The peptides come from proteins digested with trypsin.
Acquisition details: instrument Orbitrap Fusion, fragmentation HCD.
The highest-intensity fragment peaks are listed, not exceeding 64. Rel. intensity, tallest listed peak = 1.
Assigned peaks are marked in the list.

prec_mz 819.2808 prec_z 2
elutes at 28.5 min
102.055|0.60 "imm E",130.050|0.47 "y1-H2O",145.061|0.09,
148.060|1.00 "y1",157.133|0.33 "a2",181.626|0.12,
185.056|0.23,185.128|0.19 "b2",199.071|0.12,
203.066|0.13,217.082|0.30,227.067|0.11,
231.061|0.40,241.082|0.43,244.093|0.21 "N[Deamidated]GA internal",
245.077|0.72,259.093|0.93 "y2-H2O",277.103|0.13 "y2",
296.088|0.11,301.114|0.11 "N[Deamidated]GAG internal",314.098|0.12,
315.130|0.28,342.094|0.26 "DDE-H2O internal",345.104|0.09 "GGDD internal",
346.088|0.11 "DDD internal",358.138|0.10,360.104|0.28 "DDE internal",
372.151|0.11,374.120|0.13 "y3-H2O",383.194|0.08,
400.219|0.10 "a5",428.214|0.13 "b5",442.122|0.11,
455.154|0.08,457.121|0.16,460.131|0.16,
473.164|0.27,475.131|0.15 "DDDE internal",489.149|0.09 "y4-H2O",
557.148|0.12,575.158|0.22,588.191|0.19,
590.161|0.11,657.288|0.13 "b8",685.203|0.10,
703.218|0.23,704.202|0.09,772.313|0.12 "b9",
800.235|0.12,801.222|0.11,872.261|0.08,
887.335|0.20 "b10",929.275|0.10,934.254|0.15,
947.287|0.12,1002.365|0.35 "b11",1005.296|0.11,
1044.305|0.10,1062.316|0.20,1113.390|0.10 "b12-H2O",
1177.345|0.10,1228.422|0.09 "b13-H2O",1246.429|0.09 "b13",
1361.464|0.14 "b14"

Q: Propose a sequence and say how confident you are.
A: ALN[Deamidated]GAGGDDDDEDDEE
Confidence: probable

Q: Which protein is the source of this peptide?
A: Large ribosomal subunit protein uL18z (RPL5A, Q8LBI1), residues 286 to 301 (other genes whose proteins hold it: 6).